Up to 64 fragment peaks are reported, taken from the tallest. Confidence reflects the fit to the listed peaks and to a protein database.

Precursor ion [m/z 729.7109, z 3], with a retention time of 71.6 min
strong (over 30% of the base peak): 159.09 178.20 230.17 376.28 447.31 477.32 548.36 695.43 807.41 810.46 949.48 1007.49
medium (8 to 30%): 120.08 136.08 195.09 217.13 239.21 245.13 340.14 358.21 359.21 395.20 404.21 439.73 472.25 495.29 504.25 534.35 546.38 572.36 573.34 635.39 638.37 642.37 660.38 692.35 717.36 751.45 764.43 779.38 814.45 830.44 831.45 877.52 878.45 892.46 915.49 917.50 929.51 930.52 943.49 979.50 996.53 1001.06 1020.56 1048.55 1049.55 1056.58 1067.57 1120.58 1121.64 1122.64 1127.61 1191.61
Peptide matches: {"[+229.1629]-LTESM[+15.9949]AELAWDFATK[+229.1629]": 0.90}
Modified residues: a TMT 6/10/11-plex tag on the N-terminus, oxidation on M5 and a TMT 6/10/11-plex tag on K15 | Formula: C93[13C]8H157N19[15N]2O30S | Calculated mass: 2186.1335 Da | Error: -10.3 ppm | Bond coverage: 12 of 14 | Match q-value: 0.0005 | Measured neutral mass: 2186.111 Da | Order not fixed by the main ion series: L1-E3
Interpreted peaks:
y1	376.28
y2	477.32
y3	548.36
y4	695.43
y5	810.46
y6	996.53
y7	1067.57
b3	573.34
b4	660.38
b5	807.41
b6	878.45
b7	1007.49
b8	1120.58
b9	1191.61
y7-H2O	1049.55
b4-H2O	642.37
b6-CH4SO	814.45
b7-CH4SO	943.49
b8-CH4SO	1056.58
b9-CH4SO	1127.61
a7	979.50
imm. F	120.08
imm. W	159.09
whole tag	230.17

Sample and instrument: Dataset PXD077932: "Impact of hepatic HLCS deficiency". In terms of species, the sample is from Mus musculus. Sample details: run type: fraction series; material: liver; genotype: Hlcs floxed; time: 24 h fasted; tmt mix: eGFP-injected control and iCre-injected Hlcs liver knockout; fraction: 6. Peptides were produced with trypsin as the protease. MS/MS on Orbitrap Fusion Lumos, fragmentation by HCD.